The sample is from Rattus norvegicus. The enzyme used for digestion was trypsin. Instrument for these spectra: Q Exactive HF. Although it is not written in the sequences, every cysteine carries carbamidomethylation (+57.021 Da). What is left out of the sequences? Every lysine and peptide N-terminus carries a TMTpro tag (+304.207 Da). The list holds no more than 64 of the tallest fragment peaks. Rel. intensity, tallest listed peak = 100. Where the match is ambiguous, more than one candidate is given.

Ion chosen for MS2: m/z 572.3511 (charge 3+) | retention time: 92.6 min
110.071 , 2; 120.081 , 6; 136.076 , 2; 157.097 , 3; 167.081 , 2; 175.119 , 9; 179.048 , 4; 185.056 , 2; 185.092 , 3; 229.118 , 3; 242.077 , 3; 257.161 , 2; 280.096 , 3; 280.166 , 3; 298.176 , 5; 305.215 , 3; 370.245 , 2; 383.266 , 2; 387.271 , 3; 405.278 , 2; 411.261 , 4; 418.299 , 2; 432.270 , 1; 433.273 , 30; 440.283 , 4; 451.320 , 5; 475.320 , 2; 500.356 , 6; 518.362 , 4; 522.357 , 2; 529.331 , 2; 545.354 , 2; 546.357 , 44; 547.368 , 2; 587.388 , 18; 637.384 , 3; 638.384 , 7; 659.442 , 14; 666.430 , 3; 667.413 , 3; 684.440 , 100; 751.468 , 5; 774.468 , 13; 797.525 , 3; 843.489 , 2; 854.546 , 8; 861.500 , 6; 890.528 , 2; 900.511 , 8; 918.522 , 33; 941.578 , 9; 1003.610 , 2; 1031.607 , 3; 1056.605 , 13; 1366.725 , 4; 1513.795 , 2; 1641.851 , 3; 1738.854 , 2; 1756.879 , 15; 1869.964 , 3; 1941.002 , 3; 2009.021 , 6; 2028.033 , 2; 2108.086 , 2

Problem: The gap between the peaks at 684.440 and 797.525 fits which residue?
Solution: The residue matching the gap of 113.085 is leucine or isoleucine (L/I), residue mass 113.084.

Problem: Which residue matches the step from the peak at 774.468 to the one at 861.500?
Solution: Delta = 87.032; match: serine (S) (residue mass 87.032).

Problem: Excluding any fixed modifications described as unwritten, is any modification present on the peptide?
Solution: Nope.

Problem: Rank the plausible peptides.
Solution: QLLDSGLPSLLVR
Match confidence: high

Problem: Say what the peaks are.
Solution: 175.119 -> y1 +R, 387.271 -> y3 +LV, 500.356 -> y4 +L, 587.388 -> y5 +S, 684.440 -> y6 +P, 797.525 -> y7 +L, 854.546 -> y8 +G, 941.578 -> y9 +S, 1056.605 -> y10 +D, 433.273 -> b1 +Q, 546.357 -> b2 +L, 659.442 -> b3 +L, 774.468 -> b4 +D, 861.500 -> b5 +S, 918.522 -> b6 +G, 1031.607 -> b7 +L, 257.161 -> y2-NH3, 370.245 -> y3-NH3, 666.430 -> y6-H2O, 667.413 -> y6-NH3, 529.331 -> b2-NH3, 843.489 -> b5-H2O, 900.511 -> b6-H2O, 405.278 -> a1, 518.362 -> a2, 890.528 -> a6, 1003.610 -> a7, 157.097 -> internal-PS-CO, 167.081 -> internal-PS-H2O, 185.092 -> internal-PS, 229.118 -> internal-LD, 280.166 -> internal-LPS-H2O, 298.176 -> internal-LPS, 411.261 -> internal-LPSL, 305.215 -> whole tag